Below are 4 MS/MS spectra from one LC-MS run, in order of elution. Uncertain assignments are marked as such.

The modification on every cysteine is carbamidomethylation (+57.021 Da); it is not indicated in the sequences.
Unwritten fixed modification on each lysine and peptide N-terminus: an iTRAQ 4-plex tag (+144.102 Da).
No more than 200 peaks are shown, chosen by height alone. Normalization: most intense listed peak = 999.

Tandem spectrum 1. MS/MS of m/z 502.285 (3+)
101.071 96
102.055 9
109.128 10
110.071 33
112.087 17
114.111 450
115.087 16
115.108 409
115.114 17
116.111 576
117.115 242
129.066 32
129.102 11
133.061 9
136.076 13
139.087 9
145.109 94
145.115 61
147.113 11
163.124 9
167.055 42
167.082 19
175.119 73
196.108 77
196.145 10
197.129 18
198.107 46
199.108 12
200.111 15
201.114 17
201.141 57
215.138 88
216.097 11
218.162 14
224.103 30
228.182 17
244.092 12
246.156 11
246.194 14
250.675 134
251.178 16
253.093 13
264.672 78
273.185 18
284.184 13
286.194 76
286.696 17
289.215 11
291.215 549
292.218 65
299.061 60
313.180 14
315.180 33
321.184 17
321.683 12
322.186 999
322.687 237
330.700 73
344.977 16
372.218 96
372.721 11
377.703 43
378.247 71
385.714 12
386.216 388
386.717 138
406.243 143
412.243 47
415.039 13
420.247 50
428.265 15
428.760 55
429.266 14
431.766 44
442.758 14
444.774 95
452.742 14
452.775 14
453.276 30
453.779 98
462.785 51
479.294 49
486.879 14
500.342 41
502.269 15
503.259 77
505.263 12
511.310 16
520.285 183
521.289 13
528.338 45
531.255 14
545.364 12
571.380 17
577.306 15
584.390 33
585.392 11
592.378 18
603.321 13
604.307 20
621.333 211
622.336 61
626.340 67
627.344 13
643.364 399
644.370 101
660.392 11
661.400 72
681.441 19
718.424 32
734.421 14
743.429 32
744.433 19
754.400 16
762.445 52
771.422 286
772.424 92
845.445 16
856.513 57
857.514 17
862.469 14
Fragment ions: 291.215 (y1); 406.243 (y2); 520.285 (y3); 621.333 (y4); 734.421 (y5); 862.469 (y6); 215.138 (b2(2+)); 528.338 (b3); 264.672 (b3(2+)); 643.364 (b4); 322.186 (b4(2+)); 771.422 (b5); 386.216 (b5(2+)); 442.758 (b6(2+)); 603.321 (y4-H2O); 604.307 (y4-NH3); 845.445 (y6-NH3); 412.243 (b2-NH3); 511.310 (b3-NH3); 626.340 (b4-NH3); 313.180 (b4-H2O(2+)); 754.400 (b5-NH3); 377.703 (b5-NH3(2+)); 500.342 (a3); 743.429 (a5); 216.097 (int(TN)); 244.092 (int(DQ)); 101.071 (immonium Q); 112.087 (immonium R-NH3); 145.109 (whole tag); 114.111 (reporter ion); 115.108 (reporter ion); 115.114 (reporter ion); 116.111 (reporter ion); 117.115 (reporter ion); 292.218 (y1 isotope); 322.687 (b4(2+) isotope); 386.717 (b5(2+) isotope); 521.289 (y3 isotope); 622.336 (y4 isotope); 627.344 (b4-NH3 isotope); 644.370 (b4 isotope); 744.433 (a5 isotope); 772.424 (b5 isotope)
Sequences that fit:
  RQVDQLTNDK, high
Formula: C57[13C]6H109N19[15N]2O21 | Order not shown by the fragments: R1-Q2

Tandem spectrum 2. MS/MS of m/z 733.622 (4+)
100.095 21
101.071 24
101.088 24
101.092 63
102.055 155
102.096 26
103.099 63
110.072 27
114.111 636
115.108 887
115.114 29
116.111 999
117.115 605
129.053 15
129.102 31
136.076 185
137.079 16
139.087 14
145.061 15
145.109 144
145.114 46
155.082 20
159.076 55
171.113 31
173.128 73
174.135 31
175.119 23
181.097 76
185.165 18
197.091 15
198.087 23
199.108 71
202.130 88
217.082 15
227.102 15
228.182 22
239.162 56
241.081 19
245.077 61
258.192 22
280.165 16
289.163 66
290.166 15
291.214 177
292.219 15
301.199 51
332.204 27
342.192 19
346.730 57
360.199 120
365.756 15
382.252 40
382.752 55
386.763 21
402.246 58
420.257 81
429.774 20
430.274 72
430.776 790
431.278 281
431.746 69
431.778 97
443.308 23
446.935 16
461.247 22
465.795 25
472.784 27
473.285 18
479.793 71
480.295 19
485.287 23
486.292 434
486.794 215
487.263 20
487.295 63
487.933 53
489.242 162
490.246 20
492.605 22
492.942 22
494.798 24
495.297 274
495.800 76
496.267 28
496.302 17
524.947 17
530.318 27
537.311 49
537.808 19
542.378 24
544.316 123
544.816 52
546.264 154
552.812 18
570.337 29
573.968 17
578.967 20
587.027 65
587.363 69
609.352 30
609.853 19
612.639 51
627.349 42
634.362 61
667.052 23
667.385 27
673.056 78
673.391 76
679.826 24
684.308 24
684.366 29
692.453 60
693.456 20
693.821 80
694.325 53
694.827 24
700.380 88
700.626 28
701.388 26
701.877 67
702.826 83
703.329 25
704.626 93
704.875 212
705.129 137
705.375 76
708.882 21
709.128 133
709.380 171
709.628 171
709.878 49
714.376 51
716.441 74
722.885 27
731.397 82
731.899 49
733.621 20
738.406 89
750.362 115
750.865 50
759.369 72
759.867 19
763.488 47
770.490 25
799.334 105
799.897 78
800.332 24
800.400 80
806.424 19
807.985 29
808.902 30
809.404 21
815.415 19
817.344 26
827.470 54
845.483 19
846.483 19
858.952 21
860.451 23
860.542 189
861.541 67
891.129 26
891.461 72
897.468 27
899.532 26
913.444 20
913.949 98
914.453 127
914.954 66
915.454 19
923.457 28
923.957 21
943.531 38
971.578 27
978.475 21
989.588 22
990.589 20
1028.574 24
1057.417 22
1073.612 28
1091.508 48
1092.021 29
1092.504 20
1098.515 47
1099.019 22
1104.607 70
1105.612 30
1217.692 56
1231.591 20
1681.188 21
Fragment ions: 291.214 (y1); 420.257 (y2); 692.453 (y3); 346.730 (y3(2+)); 763.488 (y4); 382.252 (y4(2+)); 860.542 (y5); 430.776 (y5(2+)); 989.588 (y6); 495.297 (y6(2+)); 1104.607 (y7); 552.812 (y7(2+)); 1217.692 (y8); 609.352 (y8(2+)); 587.027 (y12(3+)); 673.056 (y14(3+)); 202.130 (b1); 289.163 (b2); 360.199 (b3); 489.242 (b4); 546.264 (b5); 402.246 (y2-H2O); 971.578 (y6-H2O); 486.292 (y6-H2O(2+)); 342.192 (b3-H2O); 817.344 (b8-H3PO4); 702.826 (b12-H3PO4(2+)); 759.369 (b13-H3PO4(2+)); 808.902 (b14-H3PO4(2+)); 174.135 (a1); 332.204 (a3); 461.247 (a4); 709.128 (precursor-H3PO4(4+)); 733.621 (precursor(4+)); 145.061 (int(GS)); 159.076 (int(SA)); 199.108 (int(EP-CO)); 217.082 (int(DE-CO)); 227.102 (int(EP)); 245.077 (int(DE)); 443.308 (int(GKL)); 473.285 (int(AKE)); 542.378 (int(GKLV)); 570.337 (int(EPAK)); 102.055 (immonium E); 145.109 (whole tag); 114.111 (reporter ion); 115.108 (reporter ion); 115.114 (reporter ion); 116.111 (reporter ion); 117.115 (reporter ion); 290.166 (b2 isotope); 292.219 (y1 isotope); 431.278 (y5(2+) isotope); 431.778 (y5(2+) 2nd isotope); 486.794 (y6-H2O(2+) isotope); 487.295 (y6-H2O(2+) 2nd isotope); 490.246 (b4 isotope); 495.800 (y6(2+) isotope); 496.302 (y6(2+) 2nd isotope); 587.363 (y12(3+) isotope); 609.853 (y8(2+) isotope); 673.391 (y14(3+) isotope); 693.456 (y3 isotope); 703.329 (b12-H3PO4(2+) isotope); 709.380 (precursor-H3PO4(4+) isotope); 709.628 (precursor-H3PO4(4+) 2nd isotope); 709.878 (precursor-H3PO4(4+) 3rd isotope); 759.867 (b13-H3PO4(2+) isotope); 809.404 (b14-H3PO4(2+) isotope); 861.541 (y5 isotope); 990.589 (y6 isotope); 1105.612 (y7 isotope)
Sequences that fit:
  GSAEGSS[Phospho]DEEGKLVIDEPAKEK, low
  GSAEGS[Phospho]SDEEGKLVIDEPAKEK, low
Too few site-determining ions to place the modification firmly.

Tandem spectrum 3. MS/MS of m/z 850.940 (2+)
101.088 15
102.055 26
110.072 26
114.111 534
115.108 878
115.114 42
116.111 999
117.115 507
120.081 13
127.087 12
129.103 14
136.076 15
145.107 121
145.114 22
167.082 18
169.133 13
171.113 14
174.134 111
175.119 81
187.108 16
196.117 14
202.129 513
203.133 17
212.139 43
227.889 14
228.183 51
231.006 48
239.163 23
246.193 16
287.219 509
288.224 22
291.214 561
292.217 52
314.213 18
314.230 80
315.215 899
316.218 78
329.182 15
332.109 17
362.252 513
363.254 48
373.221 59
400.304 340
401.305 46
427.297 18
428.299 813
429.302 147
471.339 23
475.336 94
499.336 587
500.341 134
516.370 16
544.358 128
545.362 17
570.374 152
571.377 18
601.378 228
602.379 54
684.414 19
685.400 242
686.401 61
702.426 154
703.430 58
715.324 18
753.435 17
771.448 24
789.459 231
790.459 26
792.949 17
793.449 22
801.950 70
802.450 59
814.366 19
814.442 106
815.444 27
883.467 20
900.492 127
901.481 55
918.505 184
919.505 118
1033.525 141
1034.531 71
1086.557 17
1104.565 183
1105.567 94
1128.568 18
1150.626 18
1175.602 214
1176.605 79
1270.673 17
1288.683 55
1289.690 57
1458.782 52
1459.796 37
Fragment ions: 291.214 (y1); 362.252 (y2); 475.336 (y3); 202.129 (b1); 315.215 (b2); 428.299 (b3); 499.336 (b4); 570.374 (b5); 685.400 (b6); 814.442 (b7); 901.481 (b8); 544.358 (y4-H3PO4); 601.378 (y5-H3PO4); 702.426 (y6-H3PO4); 789.459 (y7-H3PO4); 918.505 (y8-H3PO4); 1033.525 (y9-H3PO4); 1104.565 (y10-H3PO4); 1175.602 (y11-H3PO4); 1288.683 (y12-H3PO4); 883.467 (b8-H2O); 1128.568 (b11-H3PO4); 174.134 (a1); 287.219 (a2); 400.304 (a3); 471.339 (a4); 801.950 (precursor-H3PO4(2+)); 332.109 (int(DES)); 102.055 (immonium E); 114.111 (reporter ion); 115.108 (reporter ion); 115.114 (reporter ion); 116.111 (reporter ion); 117.115 (reporter ion); 203.133 (b1 isotope); 288.224 (a2 isotope); 292.217 (y1 isotope); 316.218 (b2 isotope); 363.254 (y2 isotope); 401.305 (a3 isotope); 429.302 (b3 isotope); 500.341 (b4 isotope); 545.362 (y4-H3PO4 isotope); 571.377 (b5 isotope); 602.379 (y5-H3PO4 isotope); 686.401 (b6 isotope); 703.430 (y6-H3PO4 isotope); 790.459 (y7-H3PO4 isotope); 802.450 (precursor-H3PO4(2+) isotope); 815.444 (b7 isotope); 919.505 (y8-H3PO4 isotope); 1034.531 (y9-H3PO4 isotope); 1105.567 (y10-H3PO4 isotope); 1176.605 (y11-H3PO4 isotope); 1289.690 (y12-H3PO4 isotope)
Sequences that fit:
  GILAADESTGS[Phospho]IAK, high
Formula: C64[13C]6H122N17[15N]2O27P | Order not shown by the fragments: T9-S11

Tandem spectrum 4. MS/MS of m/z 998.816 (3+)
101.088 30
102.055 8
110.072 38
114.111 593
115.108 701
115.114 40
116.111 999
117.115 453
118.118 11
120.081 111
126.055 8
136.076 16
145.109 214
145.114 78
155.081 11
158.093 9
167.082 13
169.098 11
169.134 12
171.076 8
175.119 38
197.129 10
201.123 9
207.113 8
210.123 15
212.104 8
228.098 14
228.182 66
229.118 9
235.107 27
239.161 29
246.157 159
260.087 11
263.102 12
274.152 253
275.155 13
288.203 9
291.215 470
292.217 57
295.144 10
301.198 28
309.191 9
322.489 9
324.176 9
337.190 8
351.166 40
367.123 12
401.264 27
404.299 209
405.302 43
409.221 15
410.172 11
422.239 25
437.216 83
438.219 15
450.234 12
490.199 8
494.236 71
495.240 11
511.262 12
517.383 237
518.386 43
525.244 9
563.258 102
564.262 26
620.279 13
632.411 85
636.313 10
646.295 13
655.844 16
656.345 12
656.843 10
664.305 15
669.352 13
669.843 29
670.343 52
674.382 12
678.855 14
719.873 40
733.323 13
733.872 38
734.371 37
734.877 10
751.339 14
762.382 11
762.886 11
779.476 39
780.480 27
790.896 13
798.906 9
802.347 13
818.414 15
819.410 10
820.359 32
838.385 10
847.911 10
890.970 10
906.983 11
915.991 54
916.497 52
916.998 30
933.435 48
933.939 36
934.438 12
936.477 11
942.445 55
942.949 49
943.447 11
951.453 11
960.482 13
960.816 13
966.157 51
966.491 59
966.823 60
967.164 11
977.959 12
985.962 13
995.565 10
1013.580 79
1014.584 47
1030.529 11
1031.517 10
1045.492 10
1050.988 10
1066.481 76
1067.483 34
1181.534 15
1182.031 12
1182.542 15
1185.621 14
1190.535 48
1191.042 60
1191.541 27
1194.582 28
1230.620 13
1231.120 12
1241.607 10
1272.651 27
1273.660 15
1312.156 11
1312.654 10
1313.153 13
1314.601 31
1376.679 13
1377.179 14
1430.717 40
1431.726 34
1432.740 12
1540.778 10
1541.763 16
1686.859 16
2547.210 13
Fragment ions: 291.215 (y1); 404.299 (y2); 517.383 (y3); 632.411 (y4); 779.476 (y5); 1013.580 (y7); 1185.621 (y9); 1272.651 (y10); 1430.717 (y12); 915.991 (y14(2+)); 274.152 (b1); 437.216 (b2); 494.236 (b3); 995.565 (y7-H2O); 1540.778 (y13-H2O); 1541.763 (y13-NH3); 906.983 (y14-H2O(2+)); 1230.620 (y21-H3PO4(2+)); 1312.156 (y22-H3PO4(2+)); 563.258 (b4-H3PO4); 664.305 (b5-H3PO4); 751.339 (b6-H3PO4); 951.453 (b8-H3PO4); 1066.481 (b9-H3PO4); 669.843 (b10-H3PO4(2+)); 733.872 (b11-H3PO4(2+)); 762.382 (b12-H3PO4(2+)); 942.445 (b16-H3PO4(2+)); 985.962 (b17-H3PO4(2+)); 1190.535 (b20-H3PO4(2+)); 246.157 (a1); 409.221 (a2); 966.157 (precursor-H3PO4(3+)); 201.123 (int(SI)); 207.113 (int(SF-CO)); 229.118 (int(ID)); 235.107 (int(SF)); 260.087 (int(SGD)); 263.102 (int(FD)); 295.144 (int(FF)); 401.264 (int(KQ)); 410.172 (int(FFD)); 102.055 (immonium E); 120.081 (immonium F); 136.076 (immonium Y); 145.109 (whole tag); 114.111 (reporter ion); 115.108 (reporter ion); 115.114 (reporter ion); 116.111 (reporter ion); 117.115 (reporter ion); 118.118 (reporter ion isotope); 275.155 (b1 isotope); 292.217 (y1 isotope); 405.302 (y2 isotope); 438.219 (b2 isotope); 495.240 (b3 isotope); 518.386 (y3 isotope); 564.262 (b4-H3PO4 isotope); 734.371 (b11-H3PO4(2+) isotope); 734.877 (b11-H3PO4(2+) 2nd isotope); 762.886 (b12-H3PO4(2+) isotope); 780.480 (y5 isotope); 916.497 (y14(2+) isotope); 916.998 (y14(2+) 2nd isotope); 942.949 (b16-H3PO4(2+) isotope); 943.447 (b16-H3PO4(2+) 2nd isotope); 966.491 (precursor-H3PO4(3+) isotope); 966.823 (precursor-H3PO4(3+) 2nd isotope); 967.164 (precursor-H3PO4(3+) 3rd isotope); 1014.584 (y7 isotope); 1067.483 (b9-H3PO4 isotope); 1191.042 (b20-H3PO4(2+) isotope); 1191.541 (b20-H3PO4(2+) 2nd isotope); 1231.120 (y21-H3PO4(2+) isotope); 1273.660 (y10 isotope); 1312.654 (y22-H3PO4(2+) isotope); 1313.153 (y22-H3PO4(2+) 2nd isotope); 1431.726 (y12 isotope); 1432.740 (y12 2nd isotope)
Sequences that fit:
  EYGS[Phospho]TSSIDKQGTSGDSFFDLLK, low
  EYGSTS[Phospho]SIDKQGTSGDSFFDLLK, very low
  EYGSTSS[Phospho]IDKQGTSGDSFFDLLK, very low
  EYGST[Phospho]SSIDKQGTSGDSFFDLLK, very low
Too few site-determining ions to place the modification firmly.

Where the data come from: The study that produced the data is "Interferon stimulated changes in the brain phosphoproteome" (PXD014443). Biological source: Mus musculus. Conditions of this sample: material: primary astrocytes; extract: singly phosphorylated peptides; fraction: 2. Digestion was done with trypsin. The data come from Q Exactive.